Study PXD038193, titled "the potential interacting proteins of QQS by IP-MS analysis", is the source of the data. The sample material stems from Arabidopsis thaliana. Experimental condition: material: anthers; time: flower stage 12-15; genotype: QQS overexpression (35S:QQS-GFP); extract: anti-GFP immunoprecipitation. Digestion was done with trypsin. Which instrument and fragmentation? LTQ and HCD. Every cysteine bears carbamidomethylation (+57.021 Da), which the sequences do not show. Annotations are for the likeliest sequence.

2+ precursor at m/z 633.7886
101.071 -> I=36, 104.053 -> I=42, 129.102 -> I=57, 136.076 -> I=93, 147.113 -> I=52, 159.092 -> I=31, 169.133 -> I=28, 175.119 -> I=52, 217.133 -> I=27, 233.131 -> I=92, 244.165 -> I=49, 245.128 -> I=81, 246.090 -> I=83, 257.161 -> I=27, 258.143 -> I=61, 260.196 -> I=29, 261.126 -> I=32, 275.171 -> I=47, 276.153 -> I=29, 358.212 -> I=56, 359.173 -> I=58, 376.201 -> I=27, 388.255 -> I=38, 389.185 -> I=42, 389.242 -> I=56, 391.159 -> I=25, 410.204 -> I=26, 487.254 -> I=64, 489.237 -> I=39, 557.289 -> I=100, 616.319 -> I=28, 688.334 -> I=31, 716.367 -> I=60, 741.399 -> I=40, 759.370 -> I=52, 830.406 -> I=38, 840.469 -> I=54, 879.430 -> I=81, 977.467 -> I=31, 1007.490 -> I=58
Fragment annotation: 104.053 Imm-M, 129.102 y1-H2O, 136.076 Imm-Y, 147.113 y1, 244.165 y2, 557.289 y5, 688.334 y6, 759.370 y7, 830.406 y8
Likeliest peptide: EGSYAAMPDTPK
Confidence in the match: 99%
Mods: none; Formula: C54H83N13O20S; Error: +2.2 ppm; Bond coverage: 6 of 11; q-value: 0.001; Species: Arabidopsis thaliana; Order taken from the database: E1-Y4, P8-T10